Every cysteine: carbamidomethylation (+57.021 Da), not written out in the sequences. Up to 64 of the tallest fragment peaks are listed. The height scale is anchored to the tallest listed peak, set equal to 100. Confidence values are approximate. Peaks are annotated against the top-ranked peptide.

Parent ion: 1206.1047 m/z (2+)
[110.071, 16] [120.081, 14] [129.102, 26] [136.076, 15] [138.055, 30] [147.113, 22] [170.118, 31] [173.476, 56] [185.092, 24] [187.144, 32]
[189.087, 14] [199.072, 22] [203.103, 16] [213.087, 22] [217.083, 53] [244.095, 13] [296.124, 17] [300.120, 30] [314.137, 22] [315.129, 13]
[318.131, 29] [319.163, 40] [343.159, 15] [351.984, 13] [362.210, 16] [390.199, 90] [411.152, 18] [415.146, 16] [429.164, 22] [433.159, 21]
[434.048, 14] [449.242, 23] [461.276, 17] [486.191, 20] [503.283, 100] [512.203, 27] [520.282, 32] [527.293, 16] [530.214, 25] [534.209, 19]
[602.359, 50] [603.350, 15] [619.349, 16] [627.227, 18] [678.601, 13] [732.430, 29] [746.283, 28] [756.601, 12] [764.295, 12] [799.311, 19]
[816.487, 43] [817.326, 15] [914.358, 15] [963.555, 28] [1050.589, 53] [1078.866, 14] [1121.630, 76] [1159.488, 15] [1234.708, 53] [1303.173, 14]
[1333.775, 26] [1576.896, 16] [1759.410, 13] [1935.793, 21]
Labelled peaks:
m/z 120.081: imm F
m/z 129.102: y1-H2O
m/z 147.113: y1
m/z 189.087: int TD-CO
m/z 199.072: int TD-H2O
m/z 203.103: a2
m/z 213.087: b2-H2O
m/z 217.083: int TD
m/z 244.095: int DQ
m/z 300.120: int TTD-H2O
m/z 314.137: b3-H2O
m/z 315.129: int ADQ
m/z 318.131: int TTD
m/z 319.163: y3
m/z 362.210: int FK[+86.0368]
m/z 390.199: y4
m/z 429.164: b4-H2O
m/z 433.159: int TDTD
m/z 449.242: int SFK[+86.0368]
m/z 461.276: int FK[+86.0368]V
m/z 503.283: y5
m/z 520.282: int ASFK[+86.0368]
m/z 530.214: b5-H2O
m/z 602.359: y6
m/z 746.283: b7-H2O
m/z 764.295: b7
m/z 816.487: y7
m/z 817.326: b8-H2O
m/z 963.555: y8
m/z 1050.589: y9
m/z 1121.630: y10
m/z 1159.488: b11-H2O
m/z 1234.708: y11
m/z 1333.775: y12
Likeliest peptide: ETTDTDTADQVIASFK[+86.0368]VLAGDK
Confidence in the match: very likely, 90%
Other possibilities: none close
Modifications: hydroxyisobutyrylation on K16
Monoisotopic mass: 2410.1751 Da
Error: +8.2 ppm
Matched intensity: 65%
Bonds covered: 12 of 21
Species: Mus musculus
Observed mass: 2410.195 Da

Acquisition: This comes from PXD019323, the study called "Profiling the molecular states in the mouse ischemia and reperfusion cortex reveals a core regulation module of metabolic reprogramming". Source organism: Mus musculus. Protein cleavage by trypsin. Which instrument and fragmentation? Q Exactive Plus and HCD.